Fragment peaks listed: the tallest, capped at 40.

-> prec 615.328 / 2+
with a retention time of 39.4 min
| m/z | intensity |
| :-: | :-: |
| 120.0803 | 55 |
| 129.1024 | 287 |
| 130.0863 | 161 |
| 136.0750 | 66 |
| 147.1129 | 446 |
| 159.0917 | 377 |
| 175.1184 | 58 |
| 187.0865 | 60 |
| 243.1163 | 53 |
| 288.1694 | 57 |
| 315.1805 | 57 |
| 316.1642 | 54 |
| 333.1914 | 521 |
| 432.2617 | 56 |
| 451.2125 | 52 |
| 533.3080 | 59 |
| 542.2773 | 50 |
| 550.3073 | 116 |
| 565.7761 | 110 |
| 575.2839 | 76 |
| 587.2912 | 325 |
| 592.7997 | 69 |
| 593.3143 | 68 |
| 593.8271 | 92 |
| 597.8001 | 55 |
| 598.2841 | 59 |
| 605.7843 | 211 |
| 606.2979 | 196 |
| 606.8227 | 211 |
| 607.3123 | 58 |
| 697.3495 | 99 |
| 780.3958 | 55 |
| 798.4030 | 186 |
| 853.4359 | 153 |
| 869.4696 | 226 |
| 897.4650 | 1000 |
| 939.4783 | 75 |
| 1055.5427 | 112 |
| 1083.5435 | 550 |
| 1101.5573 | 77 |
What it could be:
1) YMRFVTVWK: 0.99
PTMs: none
Intensity explained: 69%
Bonds covered: 6 of 8
Observed mass: 1228.641 Da
Order not fixed by the main ion series: Y1-R3
Interpreted peaks:
imm. F 120.0803
y1-H2O 129.1024
y1-NH3 130.0863
imm. Y 136.0750
y1 147.1129
imm. W 159.0917
y2-H2O 315.1805
y2-NH3 316.1642
y2 333.1914
y3 432.2617
b3 451.2125
y4 533.3080
b8 2+ 542.2773
b4 598.2841
parent-NH3 2+ 606.8227
b5 697.3495
b6 798.4030
a7 869.4696
b7 897.4650
b8 1083.5435

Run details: Sample details: run type: standard. Precursor fragmentation: HCD. No biological sample was used; the peptides were synthesised.